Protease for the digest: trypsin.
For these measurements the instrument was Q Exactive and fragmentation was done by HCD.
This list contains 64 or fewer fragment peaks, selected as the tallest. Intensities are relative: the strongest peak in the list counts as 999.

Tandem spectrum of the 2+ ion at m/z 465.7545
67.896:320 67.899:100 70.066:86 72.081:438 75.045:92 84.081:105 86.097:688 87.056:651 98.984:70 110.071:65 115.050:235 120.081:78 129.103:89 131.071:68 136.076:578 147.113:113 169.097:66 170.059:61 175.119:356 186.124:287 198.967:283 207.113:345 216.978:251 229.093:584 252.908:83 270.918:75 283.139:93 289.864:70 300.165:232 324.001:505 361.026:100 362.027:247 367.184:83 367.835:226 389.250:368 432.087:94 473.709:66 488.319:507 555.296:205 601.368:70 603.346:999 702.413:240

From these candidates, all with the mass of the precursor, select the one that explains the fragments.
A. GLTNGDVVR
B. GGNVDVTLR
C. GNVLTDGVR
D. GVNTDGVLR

B, namely GGNVDVTLR. Matched b and y ion counts: 1 for A, 7 for B, 1 for C and 1 for D.

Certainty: confident
Interpreted peaks:
72.081  immonium V
86.097  immonium L/I
87.056  a2
115.050  b2
175.119  y1
229.093  b3
389.250  y3
488.319  y4
603.346  y5
702.413  y6